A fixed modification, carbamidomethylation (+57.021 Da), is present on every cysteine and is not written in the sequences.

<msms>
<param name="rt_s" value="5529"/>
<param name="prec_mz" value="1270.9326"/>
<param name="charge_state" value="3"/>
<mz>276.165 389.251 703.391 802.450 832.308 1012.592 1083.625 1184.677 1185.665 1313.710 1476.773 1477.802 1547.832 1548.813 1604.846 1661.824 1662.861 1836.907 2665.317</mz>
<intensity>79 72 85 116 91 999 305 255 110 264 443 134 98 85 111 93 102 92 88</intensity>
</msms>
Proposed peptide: APSAEVEM[Oxidation]TAYVM[Oxidation]MSMLTSSGGAYETAPIVQWLTR
Conf.: 15%
Runners-up: APSAEVEM[Oxidation]TAYVMMSM[Oxidation]LTSSGGAYETAPIVQWLTR (confidence 15%); APSAEVEM[Oxidation]TAYVMM[Oxidation]SMLTSSGGAYETAPIVQWLTR (confidence 15%); APSAEVEMTAYVM[Oxidation]MSM[Oxidation]LTSSGGAYETAPIVQWLTR (confidence 15%)
Same sequence; the site is what is uncertain.
Identified fragments (best match): y8 1012.59 | y12 1476.77 | y9 1083.63 | y11 1313.71 | y10 1184.68 | y6 802.45 | y14 1604.85 | y13 1547.83 | y5 703.39 | y2 276.17 | y3 389.25

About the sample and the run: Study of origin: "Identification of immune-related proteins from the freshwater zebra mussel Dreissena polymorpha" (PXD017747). The origin of the sample is Dreissena polymorpha. Enzyme: trypsin. Source instrument: Q Exactive HF.